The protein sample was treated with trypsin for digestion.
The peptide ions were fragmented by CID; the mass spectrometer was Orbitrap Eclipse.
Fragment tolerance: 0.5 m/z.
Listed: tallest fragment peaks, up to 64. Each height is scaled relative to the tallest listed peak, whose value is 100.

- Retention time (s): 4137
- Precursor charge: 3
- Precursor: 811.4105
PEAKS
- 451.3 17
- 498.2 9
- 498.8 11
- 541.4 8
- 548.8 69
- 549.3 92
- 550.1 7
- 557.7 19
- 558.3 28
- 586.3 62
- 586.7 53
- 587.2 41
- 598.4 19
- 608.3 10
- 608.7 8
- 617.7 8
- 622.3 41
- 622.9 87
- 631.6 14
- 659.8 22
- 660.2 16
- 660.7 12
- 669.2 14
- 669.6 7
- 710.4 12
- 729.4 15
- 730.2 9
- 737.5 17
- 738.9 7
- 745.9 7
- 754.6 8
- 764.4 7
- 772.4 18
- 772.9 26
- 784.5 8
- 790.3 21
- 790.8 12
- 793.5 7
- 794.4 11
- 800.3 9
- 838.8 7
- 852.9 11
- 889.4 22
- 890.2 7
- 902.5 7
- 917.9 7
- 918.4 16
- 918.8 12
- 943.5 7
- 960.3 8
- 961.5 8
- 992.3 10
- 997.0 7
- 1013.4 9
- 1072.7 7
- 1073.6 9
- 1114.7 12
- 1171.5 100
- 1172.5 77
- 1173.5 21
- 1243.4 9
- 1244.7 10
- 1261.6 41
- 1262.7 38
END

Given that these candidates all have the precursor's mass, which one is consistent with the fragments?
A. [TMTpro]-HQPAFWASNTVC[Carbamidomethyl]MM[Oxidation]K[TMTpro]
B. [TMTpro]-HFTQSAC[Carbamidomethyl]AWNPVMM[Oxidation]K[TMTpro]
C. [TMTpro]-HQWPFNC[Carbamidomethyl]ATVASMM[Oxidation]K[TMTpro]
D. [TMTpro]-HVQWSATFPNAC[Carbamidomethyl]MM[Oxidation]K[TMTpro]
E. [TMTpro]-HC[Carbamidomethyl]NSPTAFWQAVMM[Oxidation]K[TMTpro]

D

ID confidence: 95%
Marked peaks: 451.3 = y1 | 598.4 = y2 | 729.4 = y3 | 889.4 = y4 | 1171.5 = y7 | 586.3 = y7^2 | 659.8 = y8^2 | 710.4 = y9^2 | 745.9 = y10^2 | 541.4 = b2 | 1013.4 = b6 | 1114.7 = b7 | 558.3 = b7^2 | 1261.6 = b8 | 631.6 = b8^2 | 772.4 = b11^2 | 852.9 = b12^2 | 918.4 = b13^2 | 943.5 = y5-NH3 | 548.8 = b7-H2O^2 | 1244.7 = b8-NH3 | 730.2 = y3+i | 890.2 = y4+i | 1172.5 = y7+i | 1262.7 = b8+i